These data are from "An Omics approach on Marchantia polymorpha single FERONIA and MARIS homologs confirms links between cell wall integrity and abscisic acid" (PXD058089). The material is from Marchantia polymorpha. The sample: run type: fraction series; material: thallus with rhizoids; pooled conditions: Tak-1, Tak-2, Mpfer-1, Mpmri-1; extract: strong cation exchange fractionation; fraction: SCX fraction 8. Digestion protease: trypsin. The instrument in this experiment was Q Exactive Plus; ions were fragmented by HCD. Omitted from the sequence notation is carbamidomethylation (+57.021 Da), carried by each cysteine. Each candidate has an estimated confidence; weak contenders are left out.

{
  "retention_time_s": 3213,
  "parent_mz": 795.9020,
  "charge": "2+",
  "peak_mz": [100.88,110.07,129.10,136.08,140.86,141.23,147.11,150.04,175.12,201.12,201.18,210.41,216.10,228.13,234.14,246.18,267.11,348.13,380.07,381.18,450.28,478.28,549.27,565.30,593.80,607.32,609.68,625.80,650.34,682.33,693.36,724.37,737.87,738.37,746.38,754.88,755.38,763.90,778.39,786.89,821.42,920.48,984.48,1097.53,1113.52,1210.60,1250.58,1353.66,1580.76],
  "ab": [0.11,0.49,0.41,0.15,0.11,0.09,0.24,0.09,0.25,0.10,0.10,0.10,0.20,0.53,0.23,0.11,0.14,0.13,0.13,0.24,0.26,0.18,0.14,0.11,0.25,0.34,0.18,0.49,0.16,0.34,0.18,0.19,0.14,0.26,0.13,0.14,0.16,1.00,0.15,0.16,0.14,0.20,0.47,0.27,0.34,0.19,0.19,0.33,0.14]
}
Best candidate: LNIHEYQGAALM(+15.99)SK (99%)
PTMs: oxidation on M12; Chemical formula: C69H111N19O22S; Intensity explained: 67%; Residues whose order the peaks leave open: L1-N2, G8-A9
Marked peaks:
- 147.11: y1
- 234.14: y2
- 381.18: y3
- 565.30: y5
- 693.36: y7
- 821.42: y8
- 984.48: y9
- 1113.52: y10
- 1250.58: y11
- 625.80: y11^2+
- 682.33: y12^2+
- 228.13: b2
- 478.28: b4
- 607.32: b5
- 1097.53: b10
- 549.27: b10^2+
- 129.10: y1-H2O
- 920.48: y9-CH4SO
- 593.80: y11-CH4SO^2+
- 650.34: y12-CH4SO^2+
- 450.28: a4
- 763.90: p-CH4SO^2+
- 786.89: p-H2O^2+
- 110.07: imm H
- 136.08: imm Y